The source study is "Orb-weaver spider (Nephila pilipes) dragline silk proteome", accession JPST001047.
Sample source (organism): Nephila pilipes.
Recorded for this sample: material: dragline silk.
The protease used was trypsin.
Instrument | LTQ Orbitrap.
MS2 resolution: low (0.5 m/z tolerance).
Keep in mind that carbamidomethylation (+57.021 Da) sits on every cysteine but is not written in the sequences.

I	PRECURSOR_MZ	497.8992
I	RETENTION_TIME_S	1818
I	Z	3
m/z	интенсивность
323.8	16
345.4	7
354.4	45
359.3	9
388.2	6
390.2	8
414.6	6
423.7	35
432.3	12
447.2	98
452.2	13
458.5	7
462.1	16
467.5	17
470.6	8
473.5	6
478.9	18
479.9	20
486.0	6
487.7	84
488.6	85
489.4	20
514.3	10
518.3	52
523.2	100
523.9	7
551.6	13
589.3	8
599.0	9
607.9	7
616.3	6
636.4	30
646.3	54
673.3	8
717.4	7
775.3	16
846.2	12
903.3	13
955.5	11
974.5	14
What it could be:
- KATSEEAERNWGN - fairly high, 90%
PTMs: none
Molecular formula: C61H94N20O24
Theoretical neutral mass: 1490.6750 Da
Mass error: +0.5 ppm
Protein match: Uncharacterized protein (NPIL_176761, A0A8X6QB04)
Residues: 90-102
Precursor neutral mass: 1490.676 Da
Order not fixed by the main ion series: K1-E5, E6-A7, E8-N13
Annotated peaks:
323.8  b(6) 2+ or y(5) 2+
359.3  b(7) 2+
423.7  y(7) 2+ or b(8) 2+
488.6  y(8) 2+
646.3  y(5) or b(6)
673.3  y(12)-H2O 2+
717.4  b(7)
775.3  y(6)
846.2  y(7) or b(8)